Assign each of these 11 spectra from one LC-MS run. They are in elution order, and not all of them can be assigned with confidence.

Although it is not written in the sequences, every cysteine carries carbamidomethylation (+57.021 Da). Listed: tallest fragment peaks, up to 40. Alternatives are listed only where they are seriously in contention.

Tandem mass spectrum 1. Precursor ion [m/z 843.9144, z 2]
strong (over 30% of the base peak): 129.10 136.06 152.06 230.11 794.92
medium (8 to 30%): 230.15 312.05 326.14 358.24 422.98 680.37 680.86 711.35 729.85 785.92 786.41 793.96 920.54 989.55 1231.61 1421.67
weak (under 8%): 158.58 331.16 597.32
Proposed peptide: KTKPPRPDS[Phospho]PATTPN
Confidence: 85%
Monoisotopic mass: 1685.8138 Da
Neutral mass: 1685.814 Da
Fragment assignments: 230.11 (y2), 230.15 (b2), 331.16 (y3), 358.24 (b3), 680.37 (b13-98^2), 794.92 (p-98^2), 920.54 (b8), 989.55 (b9-98), 1231.61 (y12-98)

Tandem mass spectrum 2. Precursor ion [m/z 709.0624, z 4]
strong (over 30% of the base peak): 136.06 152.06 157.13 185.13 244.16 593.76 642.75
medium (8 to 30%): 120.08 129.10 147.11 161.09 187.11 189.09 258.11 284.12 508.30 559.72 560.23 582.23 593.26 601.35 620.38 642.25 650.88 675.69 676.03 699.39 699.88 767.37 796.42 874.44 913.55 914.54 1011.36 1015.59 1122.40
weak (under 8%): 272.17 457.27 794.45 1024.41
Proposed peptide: LATSSASSQSHTFISSVESECHSS[Phospho]PK via the M+2 peak
Confidence: 40%
Also possible: LATSSASSQSHTFISSVESECHS[Phospho]SPK via the M+2 peak (10%)
Neutral mass: 2832.220 Da (M+2 peak)
Fragment assignments, taking the likeliest candidate: 120.08 (immonium F), 129.10 (y1-18), 147.11 (y1), 157.13 (a2), 185.13 (b2), 244.16 (y2), 1011.36 (y8), 1122.40 (y9-18)

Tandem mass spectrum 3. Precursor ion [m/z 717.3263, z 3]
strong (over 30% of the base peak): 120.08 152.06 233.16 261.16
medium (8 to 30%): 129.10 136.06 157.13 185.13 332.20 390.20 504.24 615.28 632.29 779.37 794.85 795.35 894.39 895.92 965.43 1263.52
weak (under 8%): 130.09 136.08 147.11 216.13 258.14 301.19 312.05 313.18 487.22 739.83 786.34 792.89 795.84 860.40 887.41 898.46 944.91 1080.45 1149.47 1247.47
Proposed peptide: FLALQSKNS[Phospho]DADFQNNEK via the M+1 peak
Confidence: 90%
Also possible: FLALQS[Phospho]KNSDADFQNNEK via the M+1 peak (5%)
Monoisotopic mass: 2147.9525 Da
Neutral mass: 2148.957 Da (M+1 peak)
Fragment assignments, taking the likeliest candidate: 120.08 (immonium F), 129.10 (y1-18), 130.09 (y1-17), 147.11 (y1), 157.13 (int LA-28), 185.13 (int LA), 216.13 (int SK), 233.16 (a2), 258.14 (y2-18), 261.16 (b2), 313.18 (int ALQ), 332.20 (b3), 390.20 (y3), 487.22 (y4-17), 504.24 (y4), 615.28 (y5-17), 632.29 (y5), 739.83 (y13-98^2), 779.37 (y6), 860.40 (y15-98^2), 894.39 (y7), 895.92 (y16-98^2), 944.91 (y16^2), 965.43 (y8), 1080.45 (y9), 1149.47 (y10-98), 1263.52 (y11-98)

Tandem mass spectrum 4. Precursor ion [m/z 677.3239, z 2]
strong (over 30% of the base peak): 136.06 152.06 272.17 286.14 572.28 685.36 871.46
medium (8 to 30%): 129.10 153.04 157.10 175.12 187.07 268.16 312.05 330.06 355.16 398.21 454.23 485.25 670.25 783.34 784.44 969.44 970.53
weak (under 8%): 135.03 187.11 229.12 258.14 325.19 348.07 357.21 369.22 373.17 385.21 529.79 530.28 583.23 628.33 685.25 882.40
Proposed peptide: VGEVSVLSSGS[Phospho]PR
Confidence: 95%
Monoisotopic mass: 1352.6337 Da
Neutral mass: 1352.633 Da
Fragment assignments: 129.10 (a2), 157.10 (b2), 175.12 (y1), 187.07 (int GE), 187.11 (int VS), 229.12 (int EV), 258.14 (a3), 272.17 (y2), 286.14 (b3), 357.21 (a4), 373.17 (int GEVS), 385.21 (b4), 398.21 (y4-98), 454.23 (b5-18), 485.25 (y5-98), 572.28 (y6-98), 583.23 (y5), 628.33 (p-98^2), 670.25 (y6), 685.36 (y7-98), 783.34 (y7), 784.44 (y8-98), 871.46 (y9-98), 882.40 (y8), 969.44 (y9), 970.53 (y10-98)

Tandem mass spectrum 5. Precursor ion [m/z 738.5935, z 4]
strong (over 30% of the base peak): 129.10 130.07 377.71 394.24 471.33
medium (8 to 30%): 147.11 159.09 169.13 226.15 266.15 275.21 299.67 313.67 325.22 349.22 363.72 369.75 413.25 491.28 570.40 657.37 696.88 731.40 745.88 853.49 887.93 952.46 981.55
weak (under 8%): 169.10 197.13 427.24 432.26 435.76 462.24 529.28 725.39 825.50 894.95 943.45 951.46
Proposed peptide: KPPAPPS[Phospho]PVQSQS[Phospho]PS[Phospho]TNWSPAVPVKK
Confidence: 35%
Also possible: KPPAPPS[Phospho]PVQSQS[Phospho]PST[Phospho]NWSPAVPVKK (20%); KPPAPPS[Phospho]PVQSQS[Phospho]PSTNWS[Phospho]PAVPVKK (20%); KPPAPPS[Phospho]PVQS[Phospho]QSPS[Phospho]TNWSPAVPVKK (5%)
Neutral mass: 2950.345 Da
Fragment assignments, taking the likeliest candidate: 129.10 (y1-18), 147.11 (y1), 159.09 (immonium W), 169.10 (int PA), 169.13 (int PV-28), 197.13 (int PV), 226.15 (b2), 266.15 (int PPA), 275.21 (y2), 325.22 (int PVK), 369.75 (y7^2), 377.71 (b8-98^2), 394.24 (b4), 427.24 (b9-98^2), 471.33 (y4), 491.28 (b10-98^2), 570.40 (y5), 657.37 (b7-98), 696.88 (y13-98^2), 745.88 (y13^2), 853.49 (b9-98), 887.93 (y16-98^2), 951.46 (b9), 981.55 (b10-98)

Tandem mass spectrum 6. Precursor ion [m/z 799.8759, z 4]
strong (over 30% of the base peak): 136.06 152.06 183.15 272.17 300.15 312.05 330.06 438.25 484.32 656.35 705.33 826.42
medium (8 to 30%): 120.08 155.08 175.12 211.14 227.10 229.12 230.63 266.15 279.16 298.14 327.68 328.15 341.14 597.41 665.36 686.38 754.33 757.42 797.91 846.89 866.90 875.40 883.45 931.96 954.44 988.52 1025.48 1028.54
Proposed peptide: VEAVEEPEAAPILGPGEPGPQAPSRT[Phospho]PS[Phospho]PR via the M+1 peak
Confidence: 60%
Also possible: VEAVEEPEAAPILGPGEPGPQAPS[Phospho]RTPS[Phospho]PR via the M+1 peak (30%)
Neutral mass: 3195.474 Da (M+1 peak)
Fragment assignments, taking the likeliest candidate: 175.12 (y1), 229.12 (b2), 272.17 (y2), 298.14 (int PEA), 300.15 (b3), 341.14 (int GPGE), 438.25 (y4-98), 705.33 (y13-98^2), 754.33 (y13^2), 846.89 (y16-98^2), 875.40 (y17-98^2), 954.44 (b9), 1025.48 (b10)

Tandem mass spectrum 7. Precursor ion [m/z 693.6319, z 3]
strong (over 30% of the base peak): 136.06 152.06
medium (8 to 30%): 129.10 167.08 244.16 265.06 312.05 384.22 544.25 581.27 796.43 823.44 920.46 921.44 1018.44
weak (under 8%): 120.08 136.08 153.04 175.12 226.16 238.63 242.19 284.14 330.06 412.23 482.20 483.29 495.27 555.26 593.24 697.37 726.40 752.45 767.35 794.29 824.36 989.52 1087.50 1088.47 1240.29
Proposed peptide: LKS[Phospho]PSMAVPS[Phospho]PGWVAS[Phospho]PK
Confidence: 70%
Also possible: LKSPS[Phospho]MAVPS[Phospho]PGWVAS[Phospho]PK (15%)
Neutral mass: 2077.874 Da
Fragment assignments, taking the likeliest candidate: 129.10 (y1-18), 226.16 (y2-18), 242.19 (b2), 244.16 (y2), 384.22 (y4-98), 412.23 (y8-98^2), 482.20 (y4), 483.29 (y5-98), 544.25 (y10-98^2), 581.27 (y5), 593.24 (y10^2), 697.37 (b7-98), 726.40 (y7-98), 767.35 (y6), 796.43 (b8-98), 823.44 (y8-98), 824.36 (y7), 1087.50 (y10-98)

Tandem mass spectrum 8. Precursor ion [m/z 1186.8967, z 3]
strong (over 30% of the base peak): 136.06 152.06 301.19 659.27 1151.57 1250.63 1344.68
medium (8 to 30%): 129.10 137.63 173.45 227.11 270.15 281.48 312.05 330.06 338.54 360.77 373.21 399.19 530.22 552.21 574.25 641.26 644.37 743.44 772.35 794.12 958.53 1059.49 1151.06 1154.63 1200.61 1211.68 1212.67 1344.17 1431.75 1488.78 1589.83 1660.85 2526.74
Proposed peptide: SLS[Phospho]EMEIGMVVGGPEASAAATGGYGPVSGAVSGAKPGK via the M+2 peak
Confidence: 55%
Also possible: S[Phospho]LSEMEIGMVVGGPEASAAATGGYGPVSGAVSGAKPGK via the M+2 peak (35%)
Neutral mass: 3557.668 Da (M+2 peak)
Fragment assignments, taking the likeliest candidate: 129.10 (y1-18), 270.15 (b3-98), 301.19 (y3), 399.19 (b4-98), 530.22 (b5-98), 644.37 (y7), 659.27 (b6-98), 743.44 (y8), 772.35 (b7-98), 958.53 (y11), 1059.49 (b10-98), 1151.06 (y27^2), 1151.57 (y27^2 iso1), 1154.63 (y13), 1200.61 (y28^2), 1211.68 (y14), 1212.67 (y14 iso1), 1344.17 (y31^2), 1344.68 (y31^2 iso1), 1431.75 (y16), 1488.78 (y17), 1589.83 (y18), 1660.85 (y19)

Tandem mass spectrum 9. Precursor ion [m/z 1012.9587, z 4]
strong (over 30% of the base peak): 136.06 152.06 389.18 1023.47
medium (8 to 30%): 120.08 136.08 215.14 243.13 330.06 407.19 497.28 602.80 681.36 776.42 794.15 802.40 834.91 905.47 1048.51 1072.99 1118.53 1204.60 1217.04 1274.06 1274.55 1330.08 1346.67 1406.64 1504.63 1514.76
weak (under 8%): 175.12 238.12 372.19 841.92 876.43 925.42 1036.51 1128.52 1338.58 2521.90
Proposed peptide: ELFASALSNDLLQNCQVS[Phospho]EEDGRGEPAMESSQIVSR via the M+2 peak
Confidence: 75%
Also possible: ELFASALSNDLLQN[Deamidated]CQVS[Phospho]EEDGRGEPAMESSQIVSR via the M+1 peak (10%)
Neutral mass: 4047.806 Da (M+2 peak)
Fragment assignments, taking the likeliest candidate: 120.08 (immonium F), 175.12 (y1), 215.14 (a2), 243.13 (b2), 372.19 (b3-18), 602.80 (y11^2), 776.42 (y7), 802.40 (y15^2), 905.47 (y8), 1023.47 (y19-98^2), 1036.51 (y9), 1072.99 (y20-98^2), 1204.60 (y11), 1217.04 (y22-98^2), 1274.06 (y23-98^2)

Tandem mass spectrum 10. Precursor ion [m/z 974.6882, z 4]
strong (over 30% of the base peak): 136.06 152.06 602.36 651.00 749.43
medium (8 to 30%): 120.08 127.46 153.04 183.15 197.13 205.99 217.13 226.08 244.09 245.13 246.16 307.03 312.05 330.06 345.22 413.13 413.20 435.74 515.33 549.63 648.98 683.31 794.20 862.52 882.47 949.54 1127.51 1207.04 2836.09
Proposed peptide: no reliable match
Neutral mass: 3894.724 Da

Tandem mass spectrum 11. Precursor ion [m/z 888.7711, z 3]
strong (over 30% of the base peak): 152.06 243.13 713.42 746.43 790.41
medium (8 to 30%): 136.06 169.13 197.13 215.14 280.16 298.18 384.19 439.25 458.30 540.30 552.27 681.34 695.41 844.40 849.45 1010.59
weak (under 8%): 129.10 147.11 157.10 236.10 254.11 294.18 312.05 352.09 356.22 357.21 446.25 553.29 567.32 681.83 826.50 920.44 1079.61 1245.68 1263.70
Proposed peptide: IEIPVT[Phospho]PTGQSVPSS[Phospho]PSIPGTPTLK via the M+1 peak
Confidence: 40%
Also possible: IEIPVTPTGQS[Phospho]VPSS[Phospho]PSIPGTPTLK via the M+1 peak (40%); IEIPVTPT[Phospho]GQSVPSS[Phospho]PSIPGTPTLK via the M+1 peak (5%)
Neutral mass: 2663.291 Da (M+1 peak)
Fragment assignments, taking the likeliest candidate: 129.10 (y1-18), 147.11 (y1), 169.13 (int PV-28), 197.13 (int PV), 215.14 (a2), 243.13 (b2), 280.16 (int PSI-18), 298.18 (int PSI), 352.09 (int PSS[Phospho]), 356.22 (b3), 357.21 (y7^2), 384.19 (int PTGQ), 439.25 (int EIPV), 458.30 (y4), 540.30 (y11-98^2), 567.32 (int PGTPTL), 681.34 (y13^2), 695.41 (y7-18), 713.42 (y7), 826.50 (y8), 1010.59 (y10), 1079.61 (y11-98), 1263.70 (y13-98)

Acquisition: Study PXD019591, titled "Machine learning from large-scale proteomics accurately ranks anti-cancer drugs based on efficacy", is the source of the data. The sample was sourced from Homo sapiens. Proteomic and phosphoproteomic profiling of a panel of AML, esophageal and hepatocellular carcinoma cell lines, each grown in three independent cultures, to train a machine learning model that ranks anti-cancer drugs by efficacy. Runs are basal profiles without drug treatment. Sample conditions: material: cancer cell line. Peptides were generated by digestion with trypsin. The measurements used Q Exactive Plus as the mass spectrometer and HCD for fragmentation.